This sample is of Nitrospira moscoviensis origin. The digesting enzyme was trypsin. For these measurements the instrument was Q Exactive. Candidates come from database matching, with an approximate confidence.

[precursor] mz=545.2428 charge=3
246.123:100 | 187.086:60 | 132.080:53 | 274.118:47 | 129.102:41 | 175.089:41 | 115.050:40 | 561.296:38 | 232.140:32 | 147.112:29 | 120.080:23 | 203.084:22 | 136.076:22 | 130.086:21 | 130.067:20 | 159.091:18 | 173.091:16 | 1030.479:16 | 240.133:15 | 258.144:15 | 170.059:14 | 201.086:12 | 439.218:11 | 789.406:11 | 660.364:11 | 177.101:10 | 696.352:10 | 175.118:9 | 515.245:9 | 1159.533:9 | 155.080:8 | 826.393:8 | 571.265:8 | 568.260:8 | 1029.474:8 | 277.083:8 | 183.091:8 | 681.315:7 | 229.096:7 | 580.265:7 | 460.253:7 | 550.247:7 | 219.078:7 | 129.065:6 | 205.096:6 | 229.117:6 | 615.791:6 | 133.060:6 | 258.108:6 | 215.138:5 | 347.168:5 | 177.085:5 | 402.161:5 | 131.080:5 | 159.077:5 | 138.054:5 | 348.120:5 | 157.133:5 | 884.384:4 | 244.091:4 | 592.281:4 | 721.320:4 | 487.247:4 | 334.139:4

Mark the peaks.
147.11 y1 +K | 439.22 y3 +YE | 568.26 y4 +E | 696.35 y5 +K | 515.25 y8^2 +GFE | 274.12 b2 +SW | 129.10 y1-H2O | 130.09 y1-NH3 | 258.14 y2-H2O | 130.07 y2-NH3^2 | 550.25 y4-H2O | 246.12 a2 | 258.11 int(AEG) | 334.14 int(EGF) | 120.08 F immonium | 136.08 Y immonium | 159.09 W immonium

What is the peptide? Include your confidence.
SWMAEGFEKEYEK
How sure: confident
Alternatives: none found

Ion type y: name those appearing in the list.
y1, y3, y4, y5 and y8.

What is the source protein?
Putative Monoheme cytochrome c (NITMOv2_0733, A0A0K2G8I5), residues 216 to 228.

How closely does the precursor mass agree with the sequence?
Calculated m/z: 545.2449; error: -3.9 ppm.

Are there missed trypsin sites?
Yes, 1; the enzyme did not cut after K9.